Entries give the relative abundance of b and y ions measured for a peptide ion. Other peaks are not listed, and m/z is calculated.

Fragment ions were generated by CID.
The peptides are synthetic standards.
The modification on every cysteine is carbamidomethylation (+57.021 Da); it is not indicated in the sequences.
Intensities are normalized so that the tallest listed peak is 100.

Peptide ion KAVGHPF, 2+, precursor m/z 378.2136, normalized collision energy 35
200.139   4 b2
263.139   100 y2
295.674   8 b6^2+
299.208   3 b3
314.166   1 y6^2+
356.229   12 b4
400.198   2 y3
457.219   8 y4
493.288   82 b5
556.288   22 y5
627.325   54 y6

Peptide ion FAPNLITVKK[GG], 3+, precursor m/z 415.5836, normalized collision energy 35
219.113   24 b2
295.187   7 y4^2+
351.729   2 y5^2+
389.251   2 y2
488.319   4 y3
513.819   100 y8^2+
543.293   19 b5
549.338   3 y9^2+
589.367   25 y4
656.377   3 b6
702.451   1 y5

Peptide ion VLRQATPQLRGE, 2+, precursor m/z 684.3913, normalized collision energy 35
213.160   1 b2
350.193   3 y6^2+
361.183   8 y3
369.261   22 b3
383.732   3 b7^2+
400.717   3 y7^2+
436.235   3 y8^2+
447.761   3 b8^2+
474.267   14 y4
497.319   8 b4
500.265   1 y9^2+
504.303   5 b9^2+
568.357   34 b5
578.315   20 y10^2+
582.354   100 b10^2+
602.326   8 y5
610.865   19 b11^2+
634.857   18 y11^2+
669.404   39 b6
699.378   62 y6
766.457   1 b7
800.426   28 y7
871.463   34 y8
894.516   26 b8
999.522   50 y9
1007.600   20 b9

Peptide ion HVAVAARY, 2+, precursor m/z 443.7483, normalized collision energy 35
182.081   2 y1
237.135   46 b2
290.166   9 y5^2+
308.172   4 b3
353.211   6 b7^2+
407.240   4 b4
409.219   2 y3
478.277   1 b5
480.257   9 y4
579.325   13 y5
650.362   100 y6
749.430   14 y7

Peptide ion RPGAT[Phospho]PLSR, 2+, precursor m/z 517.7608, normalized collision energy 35
175.119   2 y1
254.161   100 b2
262.151   4 y2
382.220   2 b4
439.710   2 y8^2+
472.288   78 y4
563.234   8 b5
724.339   1 y6
773.371   2 b7
781.360   86 y7
878.413   2 y8

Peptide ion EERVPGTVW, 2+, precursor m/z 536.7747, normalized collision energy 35
205.097   58 y1
304.166   14 y2
385.196   3 b7^2+
405.213   2 y3
415.194   3 b3
434.730   40 b8^2+
472.253   2 y8^2+
514.262   62 b4
559.287   70 y5
658.356   2 y6
668.336   2 b6
769.384   15 b7
814.457   4 y7
868.452   100 b8

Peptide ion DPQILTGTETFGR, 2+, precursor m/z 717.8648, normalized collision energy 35
232.140   3 y2
341.146   14 b3
379.209   5 y3
454.230   36 b4
480.257   13 y4
491.254   1 y9^2+
567.314   45 b5
609.299   10 y5
611.825   9 y11^2+
660.351   13 y12^2+
668.361   44 b6
710.347   14 y6
725.383   3 b7
767.368   72 y7
826.430   7 b8
868.416   80 y8
955.473   5 b9
981.500   100 y9
1056.521   5 b10
1094.584   18 y10
1203.589   5 b11
1222.643   2 y11
1260.611   2 b12

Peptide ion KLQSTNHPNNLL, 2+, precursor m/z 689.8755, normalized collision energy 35
242.186   2 b2
370.245   3 b3
411.217   3 y7^2+
457.277   2 b4
510.765   5 b9^2+
558.325   3 b5
567.786   36 b10^2+
569.286   2 y10^2+
570.325   34 y5
624.328   100 b11^2+
625.828   4 y11^2+
672.367   18 b6
707.383   3 y6
809.426   57 b7
821.426   4 y7
906.479   2 b8
922.474   4 y8
1009.506   12 y9
1020.522   3 b9
1137.565   4 y10
1250.649   8 y11

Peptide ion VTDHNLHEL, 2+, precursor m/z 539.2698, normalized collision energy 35
201.123   2 b2
261.145   3 y2
316.150   3 b3
381.698   11 y6^2+
398.203   10 y3
409.201   27 b7^2+
439.212   21 y7^2+
453.209   4 b4
473.723   100 b8^2+
489.736   21 y8^2+
511.287   4 y4
567.252   3 b5
625.330   8 y5
680.336   10 b6
762.389   7 y6
817.395   23 b7
877.416   11 y7
978.464   2 y8

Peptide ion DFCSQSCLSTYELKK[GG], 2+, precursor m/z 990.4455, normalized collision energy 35
389.251   51 y2
423.133   21 b3
491.764   3 y7^2+
502.335   51 y3
510.165   6 b4
548.306   2 y8^2+
628.321   3 y9^2+
631.377   49 y4
638.224   9 b5
671.837   2 y10^2+
725.256   16 b6
735.867   6 y11^2+
779.383   9 y12^2+
794.441   63 y5
859.398   33 y13^2+
860.371   31 b14^2+
885.287   9 b7
895.488   59 y6
932.932   100 y14^2+
982.520   57 y7
998.371   11 b8
1085.403   12 b9
1095.604   40 y8
1186.450   6 b10
1255.635   48 y9
1342.667   81 y10
1349.514   14 b11
1470.726   13 y11
1478.556   14 b12
1557.758   30 y12
1591.640   21 b13
1717.788   3 y13
1719.735   7 b14

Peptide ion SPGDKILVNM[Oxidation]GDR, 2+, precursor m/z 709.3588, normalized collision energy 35
357.140   32 b4
467.245   5 y8^2+
485.235   32 b5
494.203   5 y4
531.292   32 y9^2+
588.806   26 y10^2+
598.320   42 b6
608.246   74 y5
617.316   37 y11^2+
665.843   16 y12^2+
810.472   32 b8
820.398   100 y7
933.482   68 y8
1061.577   21 y9
1176.604   11 y10
1243.599   11 b12

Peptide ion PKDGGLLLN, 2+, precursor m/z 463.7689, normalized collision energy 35
133.061   4 y1
199.605   5 b4^2+
226.155   8 b2
228.116   1 b5^2+
246.145   13 y2
341.182   8 b3
359.229   4 y3
398.203   21 b4
415.243   1 y8^2+
455.225   100 b5
472.313   1 y4
568.309   12 b6
586.356   3 y6
681.393   40 b7
701.383   4 y7
794.477   46 b8
829.478   4 y8